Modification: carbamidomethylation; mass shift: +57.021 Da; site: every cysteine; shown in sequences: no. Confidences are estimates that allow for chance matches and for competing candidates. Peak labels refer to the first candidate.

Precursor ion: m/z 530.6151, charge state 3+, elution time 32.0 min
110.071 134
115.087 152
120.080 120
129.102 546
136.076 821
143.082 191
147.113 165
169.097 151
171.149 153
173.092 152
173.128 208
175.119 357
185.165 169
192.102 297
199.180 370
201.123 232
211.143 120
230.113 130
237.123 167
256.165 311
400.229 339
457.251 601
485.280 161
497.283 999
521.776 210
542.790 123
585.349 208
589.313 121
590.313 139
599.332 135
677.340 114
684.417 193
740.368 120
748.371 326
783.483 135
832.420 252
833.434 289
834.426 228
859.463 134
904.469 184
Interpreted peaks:
- 136.076: immonium Y
- 175.119: y1
- 237.123: a2
- 457.251: y5
- 485.280: y10++
- 542.790: y11++
- 585.349: y6
- 599.332: y12++
- 684.417: y7
- 783.483: y8
Sequence: YTQLDGEVVKPGGAR (99%)
Formula: C69H112N20O23; Error: +1.6 ppm; Share of listed intensity explained: 29%; Cleavages seen: 8 of 14; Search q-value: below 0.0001; Neutral mass: 1588.823 Da; Order not shown by the fragments: Y1-Q3, G6-E7, P11-A14
Probable co-eluting peptide: AALVYGQM[Oxidation]NEPPGAR [z=3] - b2 143.082, b3 256.165, y4 400.229, y5 497.283, y7 740.368

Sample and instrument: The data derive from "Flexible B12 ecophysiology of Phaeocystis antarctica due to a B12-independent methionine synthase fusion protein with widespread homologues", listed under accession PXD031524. The sample is from Phaeocystis antarctica. Digest: trypsin. Mass spectrometer: Q Exactive.